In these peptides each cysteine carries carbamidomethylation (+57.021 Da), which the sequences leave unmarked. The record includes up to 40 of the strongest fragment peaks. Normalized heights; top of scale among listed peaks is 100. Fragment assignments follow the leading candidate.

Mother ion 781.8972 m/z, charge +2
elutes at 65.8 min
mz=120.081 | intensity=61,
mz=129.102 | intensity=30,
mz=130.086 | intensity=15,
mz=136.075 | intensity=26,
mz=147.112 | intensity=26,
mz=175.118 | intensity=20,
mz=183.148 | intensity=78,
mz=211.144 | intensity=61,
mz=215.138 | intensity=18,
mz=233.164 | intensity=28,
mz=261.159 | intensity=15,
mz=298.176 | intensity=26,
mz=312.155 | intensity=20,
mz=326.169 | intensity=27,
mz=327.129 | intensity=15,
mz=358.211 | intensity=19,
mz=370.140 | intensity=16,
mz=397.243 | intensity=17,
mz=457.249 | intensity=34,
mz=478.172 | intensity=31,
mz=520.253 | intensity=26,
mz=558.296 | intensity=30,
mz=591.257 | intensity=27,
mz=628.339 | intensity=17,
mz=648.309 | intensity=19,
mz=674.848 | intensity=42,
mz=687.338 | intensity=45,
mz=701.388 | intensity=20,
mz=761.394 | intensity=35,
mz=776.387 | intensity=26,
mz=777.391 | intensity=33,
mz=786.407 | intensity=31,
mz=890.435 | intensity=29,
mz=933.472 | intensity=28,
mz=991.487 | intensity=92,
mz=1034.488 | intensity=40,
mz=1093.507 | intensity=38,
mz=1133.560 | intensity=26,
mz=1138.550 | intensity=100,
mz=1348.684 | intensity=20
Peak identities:
ion	m/z
immonium F	120.081
y1-H2O	129.102
y1-NH3	130.086
y1	147.112
b3	312.155
int DPL	326.169
int PLF	358.211
y4	520.253
y5	648.309
y11++	674.848
int PLFTEL	701.388
y6	761.394
y7	890.435
y8	991.487
y9	1138.550
y11	1348.684
Best match: VDPLFTELQNCVK
Confidence: secure, 99%
Calculated mass: 1561.7810 Da
Mass error: -0.8 ppm
Share of listed intensity explained: 44%
Bond coverage: 9 of 12
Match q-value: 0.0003
Measured neutral mass: 1561.780 Da
Likely interfering peptide: CTFSIPNDGSAVCFVETPQGR, charge 3, m/z 781.36; its peaks: y1 175.118, y4 457.249, y5 558.296, y6 687.338, y7 786.407, y8 933.472, y9 1093.507

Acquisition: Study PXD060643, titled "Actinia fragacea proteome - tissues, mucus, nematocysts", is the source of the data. The sample analysed here came from Actinia fragacea. Sample conditions: material: nematocysts; extract: SDT buffer protein extract, trypsin digest. Protein cleavage by trypsin. Tandem mass spectra were obtained on Q Exactive HF.